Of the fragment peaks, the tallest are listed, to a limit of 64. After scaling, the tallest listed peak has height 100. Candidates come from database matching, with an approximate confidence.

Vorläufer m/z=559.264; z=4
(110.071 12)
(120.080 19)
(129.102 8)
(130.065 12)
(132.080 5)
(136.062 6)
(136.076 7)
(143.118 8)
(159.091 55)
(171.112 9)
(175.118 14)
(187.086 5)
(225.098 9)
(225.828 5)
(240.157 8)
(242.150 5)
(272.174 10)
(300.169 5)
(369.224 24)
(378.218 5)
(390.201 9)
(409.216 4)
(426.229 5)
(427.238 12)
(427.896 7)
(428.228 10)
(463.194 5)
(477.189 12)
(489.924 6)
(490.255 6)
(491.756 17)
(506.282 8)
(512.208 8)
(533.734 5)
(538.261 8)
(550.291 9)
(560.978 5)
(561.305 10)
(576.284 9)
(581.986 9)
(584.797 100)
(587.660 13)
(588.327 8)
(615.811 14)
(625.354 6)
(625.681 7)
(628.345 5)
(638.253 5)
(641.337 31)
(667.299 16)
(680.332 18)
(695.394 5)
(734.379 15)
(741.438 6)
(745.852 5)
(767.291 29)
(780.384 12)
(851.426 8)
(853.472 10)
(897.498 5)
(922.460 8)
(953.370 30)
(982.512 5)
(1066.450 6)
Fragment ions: 175.118 is y1 +R; 272.174 is y2 +P; 369.224 is y3 +P; 506.282 is y4 +H; 853.472 is y7 +SLF; 427.238 is y7²⁺; 982.512 is y8 +E; 491.756 is y8²⁺; 584.797 is y9²⁺ +W; 390.201 is y9³⁺; 641.337 is y10²⁺ +I; 427.896 is y10³⁺; 734.379 is y11²⁺ +W; 489.924 is y11³⁺; 225.098 is b2 +SH; 512.208 is b5 +EGT; 638.253 is b7 +S(-h2o)G; 767.291 is b8 +E; 953.370 is b9 +W; 477.189 is b9²⁺; 1066.450 is b10 +I; 533.734 is b10²⁺; 576.284 is y9-NH3²⁺; 300.169 is int WI; 110.071 is Imm-H; 120.080 is Imm-F; 159.091 is Imm-W; 428.228 is y10³⁺ isotope; 490.255 is y11³⁺ isotope
Proposed sequence: SHEGTS(-h2o)GEWIWESLFHPPR
Posterior probability: 55%
Also possible: SHEGTSGE(-h2o)WIWESLFHPPR, 25%; SHEGT(-h2o)SGEWIWESLFHPPR, 5%; something unlisted, 15%
From protein: AT-rich interactive domain-containing protein 2 (ARID2, Q68CP9)

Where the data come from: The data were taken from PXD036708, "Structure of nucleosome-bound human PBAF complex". Biological source: Homo sapiens. Digestion of the proteins employed trypsin. The peptide ions were fragmented by HCD; the mass spectrometer was Q Exactive.